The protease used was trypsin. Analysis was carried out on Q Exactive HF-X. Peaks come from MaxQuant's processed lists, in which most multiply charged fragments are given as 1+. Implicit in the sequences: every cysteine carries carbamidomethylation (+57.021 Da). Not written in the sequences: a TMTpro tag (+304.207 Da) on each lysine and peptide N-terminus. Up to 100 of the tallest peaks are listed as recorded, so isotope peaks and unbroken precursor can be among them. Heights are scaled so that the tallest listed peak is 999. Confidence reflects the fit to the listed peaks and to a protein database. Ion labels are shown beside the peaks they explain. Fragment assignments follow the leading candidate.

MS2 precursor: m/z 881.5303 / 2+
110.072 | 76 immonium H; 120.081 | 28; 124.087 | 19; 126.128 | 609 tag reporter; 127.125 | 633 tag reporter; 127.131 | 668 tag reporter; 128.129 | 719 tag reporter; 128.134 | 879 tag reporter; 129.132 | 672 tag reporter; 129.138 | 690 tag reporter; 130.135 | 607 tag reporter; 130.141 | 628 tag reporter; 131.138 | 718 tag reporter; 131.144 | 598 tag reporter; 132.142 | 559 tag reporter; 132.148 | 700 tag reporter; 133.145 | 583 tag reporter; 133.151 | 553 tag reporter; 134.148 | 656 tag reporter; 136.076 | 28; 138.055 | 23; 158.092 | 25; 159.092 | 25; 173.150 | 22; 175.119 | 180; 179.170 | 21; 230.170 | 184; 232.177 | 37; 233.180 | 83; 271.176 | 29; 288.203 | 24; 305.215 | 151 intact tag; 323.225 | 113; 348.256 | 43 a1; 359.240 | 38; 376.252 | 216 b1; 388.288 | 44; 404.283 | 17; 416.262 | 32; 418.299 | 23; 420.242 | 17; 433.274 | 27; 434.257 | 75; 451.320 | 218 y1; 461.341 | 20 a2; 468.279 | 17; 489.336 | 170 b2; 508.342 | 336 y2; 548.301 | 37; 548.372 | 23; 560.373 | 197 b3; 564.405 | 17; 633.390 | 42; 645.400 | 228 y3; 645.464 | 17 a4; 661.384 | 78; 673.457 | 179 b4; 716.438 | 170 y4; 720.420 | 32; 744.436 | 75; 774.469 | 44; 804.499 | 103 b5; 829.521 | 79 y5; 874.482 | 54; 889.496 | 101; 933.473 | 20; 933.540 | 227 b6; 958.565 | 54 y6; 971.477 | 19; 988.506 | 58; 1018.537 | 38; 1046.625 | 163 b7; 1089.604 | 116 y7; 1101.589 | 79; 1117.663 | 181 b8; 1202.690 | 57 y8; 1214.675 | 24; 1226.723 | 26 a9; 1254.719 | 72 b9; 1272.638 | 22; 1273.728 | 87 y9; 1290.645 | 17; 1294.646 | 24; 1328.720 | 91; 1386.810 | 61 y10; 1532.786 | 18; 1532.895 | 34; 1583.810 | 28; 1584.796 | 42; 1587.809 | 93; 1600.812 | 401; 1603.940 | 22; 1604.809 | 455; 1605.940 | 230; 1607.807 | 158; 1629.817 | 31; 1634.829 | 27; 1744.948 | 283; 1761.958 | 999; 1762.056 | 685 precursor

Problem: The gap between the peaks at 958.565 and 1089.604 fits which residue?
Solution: Observed 131.039, residue mass 131.040, matched to methionine (M).

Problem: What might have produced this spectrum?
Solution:
1. AIAIMEIAHGK - very high, 99%

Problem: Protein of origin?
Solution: N-lysine methyltransferase SMYD2 (SMYD2, A0A9F2R8V8), residues 316 to 326.